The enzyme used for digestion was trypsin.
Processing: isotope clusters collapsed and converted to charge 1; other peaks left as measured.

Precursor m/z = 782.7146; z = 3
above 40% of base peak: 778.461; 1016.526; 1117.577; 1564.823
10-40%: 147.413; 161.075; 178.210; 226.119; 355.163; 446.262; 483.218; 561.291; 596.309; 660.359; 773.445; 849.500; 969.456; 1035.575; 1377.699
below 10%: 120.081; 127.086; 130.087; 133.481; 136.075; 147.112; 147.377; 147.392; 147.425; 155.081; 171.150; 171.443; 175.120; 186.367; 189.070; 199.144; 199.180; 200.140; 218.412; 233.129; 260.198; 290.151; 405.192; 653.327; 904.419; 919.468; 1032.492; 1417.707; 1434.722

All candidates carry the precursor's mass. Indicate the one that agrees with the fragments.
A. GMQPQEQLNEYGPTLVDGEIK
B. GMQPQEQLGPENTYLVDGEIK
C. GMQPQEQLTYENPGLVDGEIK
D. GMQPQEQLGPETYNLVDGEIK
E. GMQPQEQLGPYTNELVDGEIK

It's E: GMQPQEQLGPYTNELVDGEIK. Series b and y, matched ions: 9 for A, 10 for B, 8 for C, 10 for D and 12 for E.

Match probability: 99%
Peak assignments: internal GP-CO (127.086), y(1)-NH3 (130.087), Imm-Y (136.075), y(1) (147.112), internal GP (155.081), a(2) (161.075), b(2) (189.070), internal QP (226.119), y(2) (260.198), internal PQE (355.163), y(4) (446.262), internal QPQE (483.218), y(5) (561.291), internal PQEQL (596.309), internal PQEQLG (653.327), y(6) (660.359), y(7) (773.445), b(9) (969.456), y(9) (1016.526), y(10) (1117.577), y(12) (1377.699), y(13)-NH3 (1417.707), y(13) (1434.722)